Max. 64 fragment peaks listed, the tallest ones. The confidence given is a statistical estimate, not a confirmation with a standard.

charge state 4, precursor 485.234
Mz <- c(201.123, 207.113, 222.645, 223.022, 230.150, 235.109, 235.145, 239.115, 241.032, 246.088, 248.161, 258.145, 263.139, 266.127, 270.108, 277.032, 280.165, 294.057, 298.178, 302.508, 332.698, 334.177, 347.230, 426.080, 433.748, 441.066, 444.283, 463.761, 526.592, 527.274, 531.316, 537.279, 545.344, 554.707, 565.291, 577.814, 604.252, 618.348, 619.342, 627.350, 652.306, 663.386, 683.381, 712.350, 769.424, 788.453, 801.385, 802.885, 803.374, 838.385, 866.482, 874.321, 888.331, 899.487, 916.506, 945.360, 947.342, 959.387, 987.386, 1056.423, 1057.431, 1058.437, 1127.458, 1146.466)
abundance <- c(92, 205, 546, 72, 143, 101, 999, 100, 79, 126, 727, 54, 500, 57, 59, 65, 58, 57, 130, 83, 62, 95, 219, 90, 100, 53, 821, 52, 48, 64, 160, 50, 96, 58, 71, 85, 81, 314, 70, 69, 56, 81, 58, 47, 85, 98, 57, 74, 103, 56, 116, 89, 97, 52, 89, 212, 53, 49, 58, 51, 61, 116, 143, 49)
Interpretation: VYAC(+119.00)EVTHQGLSSPVTK (confidence 0.85) or something unlisted (confidence 0.15)
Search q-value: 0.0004
Stretches of unproven order: V1-Y2, C4-E5, T7-H8, T16-K17
Fragment ions: int. VT 201.12, int. YA-CO 207.11, y4²⁺ 222.65, y2-H2O 230.15, int. YA 235.11, a2 235.15, int. TH 239.12, y2 248.16, int. GLS 258.15, b2 263.14, int. HQ 266.13, int. PVT-H2O 280.17, int. AC(+119.00) 294.06, int. PVT 298.18, b3 334.18, y3 347.23, y4 444.28, y5 531.32, y11²⁺ 577.81, b10²⁺ 604.25, y6 618.35, y12²⁺ 627.35, y8 788.45, y9-NH3 899.49, y9 916.51

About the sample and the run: Species: Homo sapiens. Sample conditions: method: label-free LC-MS/MS, Q Exactive HF-X. Digestion was done with trypsin. Ions fragmented via HCD.